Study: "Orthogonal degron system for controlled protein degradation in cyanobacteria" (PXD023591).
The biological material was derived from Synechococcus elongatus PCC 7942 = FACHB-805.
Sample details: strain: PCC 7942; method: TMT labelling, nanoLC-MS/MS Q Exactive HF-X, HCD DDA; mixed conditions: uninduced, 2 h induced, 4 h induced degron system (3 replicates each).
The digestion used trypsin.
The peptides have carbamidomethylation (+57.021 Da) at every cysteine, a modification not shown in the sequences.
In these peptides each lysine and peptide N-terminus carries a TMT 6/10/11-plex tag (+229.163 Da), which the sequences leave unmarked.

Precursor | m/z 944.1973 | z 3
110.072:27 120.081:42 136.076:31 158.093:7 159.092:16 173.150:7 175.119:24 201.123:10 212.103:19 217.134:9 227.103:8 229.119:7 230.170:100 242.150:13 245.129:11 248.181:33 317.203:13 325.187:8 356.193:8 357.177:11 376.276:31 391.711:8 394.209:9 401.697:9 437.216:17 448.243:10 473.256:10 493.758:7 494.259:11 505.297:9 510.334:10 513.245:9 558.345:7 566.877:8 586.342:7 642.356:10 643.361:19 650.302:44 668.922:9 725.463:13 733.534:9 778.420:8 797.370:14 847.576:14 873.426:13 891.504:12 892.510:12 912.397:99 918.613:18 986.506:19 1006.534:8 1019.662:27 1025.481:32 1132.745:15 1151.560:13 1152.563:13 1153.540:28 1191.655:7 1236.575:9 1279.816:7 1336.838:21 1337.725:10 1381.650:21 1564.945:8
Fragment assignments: 376.28 is y1 +K | 733.53 is y2 +K | 847.58 is y3 +N | 918.61 is y4 +A | 1019.66 is y5 +T | 510.33 is y5(2+) | 1132.75 is y6 +L | 566.88 is y6(2+) | 1279.82 is y7 +F | 1336.84 is y8 +G | 668.92 is y8(2+) | 725.46 is y9(2+) +L | 1564.95 is y10 +D | 317.20 is b1 +S | 448.24 is b2 +M | 650.30 is b4 +SD | 797.37 is b5 +F | 912.40 is b6 +D | 1025.48 is b7 +L | 1153.54 is b8 +Q | 1381.65 is b10 +LD | 201.12 is int. DL-CO | 229.12 is int. DL | 242.15 is int. LQ | 357.18 is int. DLQ | 120.08 is imm(F) | 230.17 is intact tag
Rank 1: SMSDFDLQLDLGFLTANKK
P(correct): 99%
Modifications: only the fixed ones
Calculated mass: 2829.5555 Da
Precursor mass error: +5.1 ppm
Share of listed intensity explained: 58%
Bonds covered: 17 of 18
Protein's organism: Synechococcus elongatus
Order not fixed by the main ion series: S3-D4